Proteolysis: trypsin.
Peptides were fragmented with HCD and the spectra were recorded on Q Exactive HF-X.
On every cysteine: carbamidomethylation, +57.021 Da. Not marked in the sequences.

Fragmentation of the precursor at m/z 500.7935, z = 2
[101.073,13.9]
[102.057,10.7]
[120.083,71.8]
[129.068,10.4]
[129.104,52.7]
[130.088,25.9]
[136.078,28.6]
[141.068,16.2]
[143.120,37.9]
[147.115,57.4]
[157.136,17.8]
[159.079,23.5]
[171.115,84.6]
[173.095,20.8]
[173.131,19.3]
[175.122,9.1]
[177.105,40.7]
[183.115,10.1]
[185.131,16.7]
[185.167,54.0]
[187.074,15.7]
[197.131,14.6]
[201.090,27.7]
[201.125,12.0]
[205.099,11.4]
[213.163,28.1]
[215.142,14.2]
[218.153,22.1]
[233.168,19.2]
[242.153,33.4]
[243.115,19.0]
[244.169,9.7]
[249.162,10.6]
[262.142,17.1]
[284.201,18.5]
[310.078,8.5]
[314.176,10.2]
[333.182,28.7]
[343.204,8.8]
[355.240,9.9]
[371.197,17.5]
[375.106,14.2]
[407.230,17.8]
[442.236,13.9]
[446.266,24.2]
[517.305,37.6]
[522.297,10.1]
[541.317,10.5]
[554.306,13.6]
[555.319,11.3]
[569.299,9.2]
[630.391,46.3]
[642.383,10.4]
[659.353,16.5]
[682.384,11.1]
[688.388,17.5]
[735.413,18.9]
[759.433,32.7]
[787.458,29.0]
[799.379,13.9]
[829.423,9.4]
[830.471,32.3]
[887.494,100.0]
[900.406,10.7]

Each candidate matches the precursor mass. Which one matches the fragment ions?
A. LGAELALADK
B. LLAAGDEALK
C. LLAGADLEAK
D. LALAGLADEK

A

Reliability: near certain
Peaks accounted for: 102.057 immonium E | 129.104 y1-H2O | 130.088 y1-NH3 | 143.120 a2 | 147.115 y1 | 171.115 b2 | 242.153 b3 | 262.142 y2 | 314.176 AEL internal | 333.182 y3 | 343.204 a4 | 371.197 b4 | 407.230 y8-NH3(2+) | 446.266 y4 | 517.305 y5 | 555.319 b6 | 630.391 y6 | 759.433 y7 | 830.471 y8 | 887.494 y9